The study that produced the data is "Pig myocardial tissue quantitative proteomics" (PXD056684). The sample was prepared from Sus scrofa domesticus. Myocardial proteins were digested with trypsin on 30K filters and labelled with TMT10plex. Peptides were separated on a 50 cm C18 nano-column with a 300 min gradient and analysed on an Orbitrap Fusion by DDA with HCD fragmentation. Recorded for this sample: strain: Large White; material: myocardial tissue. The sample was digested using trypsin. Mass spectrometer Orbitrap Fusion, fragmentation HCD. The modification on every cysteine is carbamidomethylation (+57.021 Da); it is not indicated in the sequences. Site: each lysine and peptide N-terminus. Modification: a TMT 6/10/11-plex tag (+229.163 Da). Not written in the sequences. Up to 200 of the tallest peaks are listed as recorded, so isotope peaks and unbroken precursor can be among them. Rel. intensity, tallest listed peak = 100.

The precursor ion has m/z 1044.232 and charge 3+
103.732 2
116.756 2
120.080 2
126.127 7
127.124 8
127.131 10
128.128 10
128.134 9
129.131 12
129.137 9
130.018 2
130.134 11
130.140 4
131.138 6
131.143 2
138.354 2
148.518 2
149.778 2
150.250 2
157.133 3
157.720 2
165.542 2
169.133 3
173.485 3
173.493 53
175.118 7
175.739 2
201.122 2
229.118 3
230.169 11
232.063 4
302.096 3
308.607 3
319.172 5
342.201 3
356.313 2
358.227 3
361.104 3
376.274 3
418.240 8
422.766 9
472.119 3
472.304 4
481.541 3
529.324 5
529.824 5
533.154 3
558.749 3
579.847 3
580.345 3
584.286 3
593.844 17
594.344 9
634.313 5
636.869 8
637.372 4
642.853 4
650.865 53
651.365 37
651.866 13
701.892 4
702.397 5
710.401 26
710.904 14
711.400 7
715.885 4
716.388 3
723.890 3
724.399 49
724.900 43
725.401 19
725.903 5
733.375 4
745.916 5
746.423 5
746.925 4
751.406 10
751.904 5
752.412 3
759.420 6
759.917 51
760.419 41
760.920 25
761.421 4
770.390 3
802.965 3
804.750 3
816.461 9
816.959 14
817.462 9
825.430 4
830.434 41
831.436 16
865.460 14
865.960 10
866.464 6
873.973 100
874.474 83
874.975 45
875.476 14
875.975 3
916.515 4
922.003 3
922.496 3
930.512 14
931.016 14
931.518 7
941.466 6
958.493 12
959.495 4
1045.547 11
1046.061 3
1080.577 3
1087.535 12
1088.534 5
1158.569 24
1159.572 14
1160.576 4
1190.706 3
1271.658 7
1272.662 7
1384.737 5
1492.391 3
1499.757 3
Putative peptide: QKEVNENFAIDLIAEQPVSEVGSR, 99%
Modified residues: only the fixed ones | Molecular formula: C131[13C]8H226N34[15N]2O45 | Monoisotopic mass: 3129.6712 Da | Share of listed intensity explained: 80% | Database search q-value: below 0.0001 | Neutral mass: 3129.674 Da | Stretches of unproven order: K2-E3, S19-E20, G22-S23
Peaks accounted for:
- 120.080: imm(F)
- 126.127: reporter ion
- 127.124: reporter ion
- 127.131: reporter ion
- 128.128: reporter ion
- 128.134: reporter ion
- 129.131: reporter ion
- 129.137: reporter ion
- 130.134: reporter ion
- 130.140: reporter ion
- 131.138: reporter ion
- 131.143: reporter ion
- 175.118: y1
- 201.122: internal-EV-28
- 229.118: internal-EV
- 230.169: cleaved tag
- 319.172: y3
- 342.201: internal-IDL
- 358.227: b1
- 418.240: y4
- 422.766: b3(2+)
- 472.304: b4(2+)
- 529.324: b5(2+)
- 529.824: b5(2+) iso1
- 593.844: b6(2+)
- 594.344: b6(2+) iso1
- 634.313: y6
- 650.865: b7(2+)
- 651.365: b7(2+) iso1
- 651.866: b7(2+) iso2
- 715.885: b8-17(2+)
- 716.388: b8-17(2+) iso1
- 724.399: b8(2+)
- 724.900: b8(2+) iso1
- 725.401: b8(2+) iso2
- 725.903: b8(2+) iso3
- 733.375: y7
- 751.406: b9-17(2+)
- 751.904: b9-17(2+) iso1
- 752.412: b9-17(2+) iso2
- 759.917: b9(2+)
- 760.419: b9(2+) iso1
- 760.920: b9(2+) iso2
- 761.421: b9(2+) iso3
- 816.461: b10(2+)
- 816.959: b10(2+) iso1
- 817.462: b10(2+) iso2
- 830.434: y8
- 831.436: y8 iso1
- 865.460: b11-17(2+)
- 865.960: b11-17(2+) iso1
- 866.464: b11-17(2+) iso2
- 873.973: b11(2+)
- 874.474: b11(2+) iso1
- 874.975: b11(2+) iso2
- 875.476: b11(2+) iso3
- 922.003: b12-17(2+)
- 930.512: b12(2+)
- 931.016: b12(2+) iso1
- 931.518: b12(2+) iso2
- 941.466: y9-17
- 958.493: y9
- 959.495: y9 iso1
- 1087.535: y10
- 1088.534: y10 iso1
- 1158.569: y11
- 1159.572: y11 iso1
- 1160.576: y11 iso2
- 1271.658: y12
- 1272.662: y12 iso1
- 1384.737: y13
- 1499.757: y14